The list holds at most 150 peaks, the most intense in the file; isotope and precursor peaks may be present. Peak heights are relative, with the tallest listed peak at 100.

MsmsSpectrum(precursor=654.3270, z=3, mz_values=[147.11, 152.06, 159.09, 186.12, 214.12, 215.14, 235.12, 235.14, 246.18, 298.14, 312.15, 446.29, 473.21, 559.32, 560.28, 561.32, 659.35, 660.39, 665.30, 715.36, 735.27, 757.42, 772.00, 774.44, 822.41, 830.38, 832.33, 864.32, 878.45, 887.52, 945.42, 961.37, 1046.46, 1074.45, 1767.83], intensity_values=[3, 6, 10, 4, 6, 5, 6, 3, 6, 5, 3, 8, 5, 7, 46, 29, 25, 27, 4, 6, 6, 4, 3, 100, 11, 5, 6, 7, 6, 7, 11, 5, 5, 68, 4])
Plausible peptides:
* IPHFGYN[+0.9840]DEINVDSLVK, 0.98
Molecular formula: C89H133N21O29; Calculated monoisotopic mass: 1959.9578 Da; Mass error: +0.7 ppm; Intensity explained: 66%; Bond coverage: 10 of 16; Protein match: Lipoamide acyltransferase component of branched-chain alpha-keto acid dehydrogenase complex, mitochondrial (dbt-1, Q23571); Position in protein: 239-255; Precursor neutral mass: 1959.959 Da
Matched peaks:
- y1, 147.11
- int NV-CO, 186.12
- int NV, 214.12
- y4-NH3++, 215.14
- int PH, 235.12
- y2, 246.18
- y4, 446.29
- b8++, 473.21
- y5, 561.32
- y6, 660.39
- b6, 715.36
- y7-NH3, 757.42
- y7, 774.44
- b7, 830.38
- y8, 887.52
- b8, 945.42
- a9, 1046.46
- b9, 1074.45

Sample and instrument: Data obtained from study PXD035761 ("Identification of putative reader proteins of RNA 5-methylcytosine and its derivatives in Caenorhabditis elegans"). In terms of species, the sample is from Caenorhabditis elegans. Sample details: material: whole worm lysate, RNA bait pulldown; time: gravid adult; medium: NGM plates with E. coli HB101. The digesting enzyme was trypsin. Source instrument: Q Exactive. The peak lists were processed by MaxQuant, which moves fragments of known charge to their 1+ m/z.